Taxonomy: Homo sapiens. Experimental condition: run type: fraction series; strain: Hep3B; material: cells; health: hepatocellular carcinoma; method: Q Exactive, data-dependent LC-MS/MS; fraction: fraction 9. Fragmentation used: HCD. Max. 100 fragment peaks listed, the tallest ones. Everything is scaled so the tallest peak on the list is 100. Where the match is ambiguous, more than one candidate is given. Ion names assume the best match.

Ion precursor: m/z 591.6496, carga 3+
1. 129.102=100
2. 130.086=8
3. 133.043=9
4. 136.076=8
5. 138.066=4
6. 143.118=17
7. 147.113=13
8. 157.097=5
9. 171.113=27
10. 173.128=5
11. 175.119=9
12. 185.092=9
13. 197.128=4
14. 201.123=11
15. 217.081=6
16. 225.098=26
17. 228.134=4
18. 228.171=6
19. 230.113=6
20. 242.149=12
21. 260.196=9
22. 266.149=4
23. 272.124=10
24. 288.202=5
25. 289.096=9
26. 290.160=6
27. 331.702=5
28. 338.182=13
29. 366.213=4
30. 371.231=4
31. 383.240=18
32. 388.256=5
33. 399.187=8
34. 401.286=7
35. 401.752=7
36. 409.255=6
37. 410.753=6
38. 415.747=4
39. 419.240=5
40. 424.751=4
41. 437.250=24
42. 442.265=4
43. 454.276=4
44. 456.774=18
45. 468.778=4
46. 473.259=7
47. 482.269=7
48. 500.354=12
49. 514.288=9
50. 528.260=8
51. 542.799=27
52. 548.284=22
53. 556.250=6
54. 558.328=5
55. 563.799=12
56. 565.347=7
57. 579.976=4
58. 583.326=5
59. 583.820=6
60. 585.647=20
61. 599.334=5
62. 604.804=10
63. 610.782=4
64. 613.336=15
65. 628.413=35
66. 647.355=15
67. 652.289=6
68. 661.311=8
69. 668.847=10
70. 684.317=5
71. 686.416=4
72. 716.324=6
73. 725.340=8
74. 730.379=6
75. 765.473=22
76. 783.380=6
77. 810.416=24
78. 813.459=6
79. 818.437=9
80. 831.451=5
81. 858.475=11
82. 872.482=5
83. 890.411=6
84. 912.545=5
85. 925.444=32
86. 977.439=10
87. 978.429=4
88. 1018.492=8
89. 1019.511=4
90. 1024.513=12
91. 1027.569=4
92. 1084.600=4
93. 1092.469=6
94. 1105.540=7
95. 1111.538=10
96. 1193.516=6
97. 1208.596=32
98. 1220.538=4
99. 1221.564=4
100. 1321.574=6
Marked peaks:
- 147.113: y1 +K
- 260.196: y2 +L
- 388.256: y3 +Q
- 548.284: y4 +C[Carbamidomethyl]
- 647.355: y5 +V
- 810.416: y6 +Y
- 925.444: y7 +D
- 1024.513: y8 +V
- 1111.538: y9 +S
- 1208.596: y10 +P
- 604.804: y10^2+
- 668.847: y11^2+ +K
- 818.437: y14^2+ +SLV
- 225.098: b2 +HS
- 338.182: b3 +L
- 437.250: b4 +V
- 565.347: b5 +K
- 331.702: b6^2+ +P
- 424.751: b8^2+ +SV
- 482.269: b9^2+ +D
- 563.799: b10^2+ +Y
- 613.336: b11^2+ +V
- 129.102: y1-18
- 130.086: y1-17
- 371.231: y3-17
- 419.240: b4-18
- 366.213: b7-18^2+
- 415.747: b8-18^2+
- 473.259: b9-18^2+
- 409.255: a4
- 585.647: prec-18^3+
- 399.187: PSVD internal
- 133.043: imm(C(cam))
- 136.076: imm(Y)
Rank 1: HSLVKPSVDYVC[Carbamidomethyl]QLK
Confidence: almost certain
Formula: C79H129N21O23S
Theoretical neutral mass: 1771.9291 Da
Mass error: -1.2 ppm
Explained intensity: 48%
Cleavages seen: 14 of 14
From protein: Glutathione S-transferase LANCL1 (LANCL1, O43813)
Organism: Homo sapiens
Observed mass: 1771.927 Da
Stretches of unproven order: none